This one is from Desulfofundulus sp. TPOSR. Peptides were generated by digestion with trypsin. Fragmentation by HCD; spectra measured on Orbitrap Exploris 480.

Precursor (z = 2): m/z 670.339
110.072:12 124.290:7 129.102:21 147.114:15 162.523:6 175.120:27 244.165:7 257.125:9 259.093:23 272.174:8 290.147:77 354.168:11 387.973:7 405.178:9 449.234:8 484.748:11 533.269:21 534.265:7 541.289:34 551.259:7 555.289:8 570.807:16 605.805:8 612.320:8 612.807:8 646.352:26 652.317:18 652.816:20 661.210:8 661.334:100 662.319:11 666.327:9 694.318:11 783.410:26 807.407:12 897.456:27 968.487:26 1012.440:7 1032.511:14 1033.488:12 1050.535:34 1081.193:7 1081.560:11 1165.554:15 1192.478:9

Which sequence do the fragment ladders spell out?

The precursor has m/z 670.339 and charge 2+, which gives a neutral mass of 1338.663 Da.

In the y series, reading runs from the C-terminus and begins at water plus a proton (19.018):
y1 175.120: +156.102 = R
y2 290.147: +115.027 = D
y3 405.178: +115.031 = D
y4 533.269: +128.091 = K
y5 646.352: +113.083 = L/I
y6 783.410: +137.058 = H
y7 897.456: +114.046 = N
y8 968.487: +71.031 = A
y9 1081.560: +113.073 = L/I
From the final y ion to the full peptide (MH+): 258.11 = residues left unassigned

b series, reading in from the N-terminus, initial value a proton (1.007):
b2 259.093: +258.086 = tentatively E + E
b? 694.318: +435.225 = residues left unassigned
b? 807.407: +113.089 = L/I
b? 1050.535: +243.128 = possibly D + K, or R + S
b? 1165.554: +115.019 = D
MH+ minus water minus the last b ion: 156.11 = R

Partial sequence: <gap 258.086>LANHLKDDR. L stands for leucine or isoleucine, which have the same mass.

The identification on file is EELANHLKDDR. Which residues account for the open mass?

258.086 Da is EE, whose residues add up to 258.085.
Its calculated mass is 1338.653 Da, and the precursor gives 1338.663.

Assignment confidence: 0.99
Assigned peaks: y_1 at 175.120; y_2 at 290.147; y_3 at 405.178; y_4 at 533.269; y_5 at 646.352; y_6 at 783.410; y_7 at 897.456; y_7(2+) at 449.234; y_8 at 968.487; y_8(2+) at 484.748; y_9 at 1081.560; y_9(2+) at 541.289; y_10(2+) at 605.805; b_2 at 259.093; b_6 at 694.318; b_7 at 807.407; b_9 at 1050.535; b_10 at 1165.554; b_3-18 at 354.168; b_9-18 at 1032.511; b_9-17 at 1033.488; a_6 at 666.327; prec-18(2+) at 661.334; imm(H) at 110.072